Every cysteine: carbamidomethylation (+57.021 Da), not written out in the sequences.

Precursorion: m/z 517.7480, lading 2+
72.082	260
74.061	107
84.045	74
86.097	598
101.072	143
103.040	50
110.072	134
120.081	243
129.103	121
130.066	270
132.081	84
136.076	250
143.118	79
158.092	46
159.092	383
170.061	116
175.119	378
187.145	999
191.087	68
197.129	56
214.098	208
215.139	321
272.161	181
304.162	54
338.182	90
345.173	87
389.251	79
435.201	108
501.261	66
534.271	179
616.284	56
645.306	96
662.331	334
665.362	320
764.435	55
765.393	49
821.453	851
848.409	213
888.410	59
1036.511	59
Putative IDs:
* WWQVMER	99%
Modifications: none
Monoisotopic mass: 1033.4804 Da
Precursor error: +1.0 ppm
Cleavages seen: 6 of 6
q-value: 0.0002
Observed mass: 1033.481 Da
Stretches of unproven order: none
Assigned peaks:
175.12 y1
304.16 y2
435.20 y3
534.27 y4
662.33 y5
848.41 y6
158.09 y1-NH3
645.31 y5-NH3
345.17 a2
72.08 immonium V
84.05 immonium E-H2O
101.07 immonium Q
159.09 immonium W

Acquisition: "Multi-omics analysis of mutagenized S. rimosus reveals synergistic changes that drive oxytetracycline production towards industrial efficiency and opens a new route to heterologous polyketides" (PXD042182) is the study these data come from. The sample comes from Streptomyces rimosus subsp. rimosus. Glass-bead lysis in ammonium bicarbonate, trifluoroethanol, DTT/iodoacetamide, trypsin digestion, SepPak cleanup; nanoLC C18 67 min gradient on Q Exactive Plus, data-dependent top 10 HCD; MaxQuant label-free quantification. The sample: material: cells. Protein cleavage by trypsin. Where isotope peaks gave a fragment's charge, it was converted to its singly charged m/z.